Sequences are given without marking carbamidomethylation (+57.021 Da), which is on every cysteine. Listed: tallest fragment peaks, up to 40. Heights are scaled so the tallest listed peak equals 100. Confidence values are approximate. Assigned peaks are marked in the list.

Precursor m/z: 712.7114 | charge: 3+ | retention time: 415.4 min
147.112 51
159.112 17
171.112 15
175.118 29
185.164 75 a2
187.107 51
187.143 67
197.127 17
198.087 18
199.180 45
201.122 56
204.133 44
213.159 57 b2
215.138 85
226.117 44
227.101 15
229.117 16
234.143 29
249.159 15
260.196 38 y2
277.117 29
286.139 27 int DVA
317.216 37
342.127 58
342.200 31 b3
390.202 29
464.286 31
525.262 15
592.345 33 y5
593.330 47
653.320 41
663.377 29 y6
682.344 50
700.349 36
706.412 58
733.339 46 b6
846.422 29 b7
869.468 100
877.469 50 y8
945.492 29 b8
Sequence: IVEFEDLVQSVDVAAFNKL
Confidence: confident
Elemental formula: C98H154N22O31
Calculated monoisotopic mass: 2135.1150 Da
Precursor error: -1.2 ppm
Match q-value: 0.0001
Residues whose order the peaks leave open: I1-V2, F4-D6, Q9-V11, D12-V13, A15-N17, K18-L19

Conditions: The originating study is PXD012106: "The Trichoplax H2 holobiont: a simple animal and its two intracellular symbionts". The sample material stems from Trichoplax sp. H2. Conditions of this sample: material: whole animals. Proteins were subjected to digestion with trypsin. Spectra from Q Exactive, fragmentation method HCD.